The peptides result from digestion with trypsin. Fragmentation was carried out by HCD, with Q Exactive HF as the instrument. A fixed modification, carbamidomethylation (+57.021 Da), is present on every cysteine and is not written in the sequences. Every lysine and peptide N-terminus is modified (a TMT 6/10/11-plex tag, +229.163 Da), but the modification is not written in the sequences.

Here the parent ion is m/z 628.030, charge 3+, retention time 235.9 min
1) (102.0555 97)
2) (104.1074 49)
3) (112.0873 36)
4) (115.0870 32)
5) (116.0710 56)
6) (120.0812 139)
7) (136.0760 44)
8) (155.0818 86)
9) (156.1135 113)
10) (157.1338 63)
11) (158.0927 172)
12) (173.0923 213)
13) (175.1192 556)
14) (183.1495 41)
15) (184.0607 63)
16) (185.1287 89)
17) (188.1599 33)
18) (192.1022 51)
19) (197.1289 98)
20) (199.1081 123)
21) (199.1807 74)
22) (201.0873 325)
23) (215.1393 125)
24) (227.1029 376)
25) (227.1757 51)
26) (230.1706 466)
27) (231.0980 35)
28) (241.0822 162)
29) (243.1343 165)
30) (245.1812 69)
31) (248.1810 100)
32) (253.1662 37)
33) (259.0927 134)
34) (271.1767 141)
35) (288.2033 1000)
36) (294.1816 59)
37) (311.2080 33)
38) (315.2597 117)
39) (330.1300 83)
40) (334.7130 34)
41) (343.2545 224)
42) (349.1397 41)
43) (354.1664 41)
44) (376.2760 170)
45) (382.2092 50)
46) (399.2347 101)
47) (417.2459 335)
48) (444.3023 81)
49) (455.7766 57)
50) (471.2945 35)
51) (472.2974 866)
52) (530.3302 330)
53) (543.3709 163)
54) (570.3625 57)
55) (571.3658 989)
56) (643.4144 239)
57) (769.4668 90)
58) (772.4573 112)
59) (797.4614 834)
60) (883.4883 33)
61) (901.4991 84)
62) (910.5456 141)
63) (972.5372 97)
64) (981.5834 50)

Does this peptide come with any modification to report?
No, there is none to report.

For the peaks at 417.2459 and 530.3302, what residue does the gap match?
Subtraction gives 113.0843, which matches the residue mass of leucine or isoleucine (L/I) (113.0841).

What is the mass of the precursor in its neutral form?
1881.068 Da, calculated as (m/z − 1.00728) × 3.

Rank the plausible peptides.
* IEVPEIAEELIEIR	99%

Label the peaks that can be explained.
102.0555 is E immonium | 112.0873 is R-NH3 immonium | 157.1338 is internal IA-CO | 158.0927 is y_1-NH3 | 173.0923 is internal AE-CO | 175.1192 is y_1 | 185.1287 is internal IA | 197.1289 is internal VP | 199.1081 is internal PE-CO | 199.1807 is internal LI-CO | 201.0873 is internal AE | 215.1393 is internal EI-CO | 227.1029 is internal PE | 227.1757 is internal LI | 230.1706 is cleaved tag | 231.0980 is internal EE-CO | 241.0822 is internal EE-H2O | 243.1343 is internal EI | 259.0927 is internal EE | 271.1767 is y_2-NH3 | 288.2033 is y_2 | 315.2597 is a_1 | 330.1300 is internal AEE | 343.2545 is b_1 | 399.2347 is y_3-H2O | 417.2459 is y_3 | 444.3023 is a_2 | 472.2974 is b_2 | 530.3302 is y_4 | 543.3709 is a_3 | 571.3658 is b_3 | 643.4144 is y_5 | 769.4668 is a_5 | 772.4573 is y_6 | 797.4614 is b_5 | 883.4883 is y_7-H2O | 901.4991 is y_7 | 910.5456 is b_6 | 972.5372 is y_8 | 981.5834 is b_7